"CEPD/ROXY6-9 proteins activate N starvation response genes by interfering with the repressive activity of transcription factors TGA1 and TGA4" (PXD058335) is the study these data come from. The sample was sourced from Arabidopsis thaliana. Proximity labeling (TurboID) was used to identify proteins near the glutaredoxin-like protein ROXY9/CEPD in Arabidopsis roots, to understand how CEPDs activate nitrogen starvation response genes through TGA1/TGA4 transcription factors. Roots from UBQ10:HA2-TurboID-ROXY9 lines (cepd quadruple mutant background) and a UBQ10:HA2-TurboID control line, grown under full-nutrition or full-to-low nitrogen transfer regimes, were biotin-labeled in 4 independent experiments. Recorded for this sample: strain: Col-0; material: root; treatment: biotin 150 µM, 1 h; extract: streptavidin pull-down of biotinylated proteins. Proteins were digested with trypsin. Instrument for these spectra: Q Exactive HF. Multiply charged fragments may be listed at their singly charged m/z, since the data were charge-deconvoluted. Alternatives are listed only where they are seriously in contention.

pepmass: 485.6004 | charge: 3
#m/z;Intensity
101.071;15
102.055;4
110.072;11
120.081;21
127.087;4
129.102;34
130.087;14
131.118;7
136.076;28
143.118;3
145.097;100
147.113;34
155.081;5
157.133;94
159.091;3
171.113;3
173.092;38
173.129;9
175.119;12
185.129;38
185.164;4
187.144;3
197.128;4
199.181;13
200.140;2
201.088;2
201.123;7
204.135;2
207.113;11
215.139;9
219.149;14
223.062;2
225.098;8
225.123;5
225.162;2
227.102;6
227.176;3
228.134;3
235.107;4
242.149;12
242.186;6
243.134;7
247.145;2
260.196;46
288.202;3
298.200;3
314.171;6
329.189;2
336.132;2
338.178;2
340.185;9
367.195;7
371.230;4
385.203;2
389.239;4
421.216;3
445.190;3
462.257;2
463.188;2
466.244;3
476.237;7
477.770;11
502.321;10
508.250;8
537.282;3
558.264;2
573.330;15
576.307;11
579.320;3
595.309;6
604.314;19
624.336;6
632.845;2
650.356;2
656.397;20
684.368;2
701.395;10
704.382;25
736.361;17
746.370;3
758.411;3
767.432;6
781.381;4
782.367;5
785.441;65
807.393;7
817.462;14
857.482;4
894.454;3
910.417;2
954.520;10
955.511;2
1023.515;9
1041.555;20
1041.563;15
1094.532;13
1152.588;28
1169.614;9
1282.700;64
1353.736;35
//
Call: TALQSHISDIELK
Chance of being right: 0.99
Modifications: none
Share of listed intensity explained: 62%
Bonds covered: 11 of 12
Measured neutral mass: 1453.779 Da
Peaks accounted for: imm Q 101.071, imm E 102.055, imm H 110.072, y1-H2O 129.102, y1-NH3 130.087, a2 145.097, y1 147.113, b2-H2O 155.081, internal AL-CO 157.133, b2 173.092, internal IS-CO 173.129, internal AL 185.129, internal IS 201.123, internal IE-CO 215.139, internal SH 225.098, internal IE-H2O 225.123, internal LQ 242.149, y2-H2O 242.186, internal IE 243.134, y2 260.196, y3-H2O 371.230, y3 389.239, internal SDIE 445.190, internal LQSH 466.244, y8(2+) 477.770, y4 502.321, y10-H2O(2+) 576.307, y11-H2O(2+) 632.845, y6 704.382, y7 817.462, y8 954.520, y9 1041.555, y10-NH3 1152.588, y10 1169.614, y11 1282.700, y12 1353.736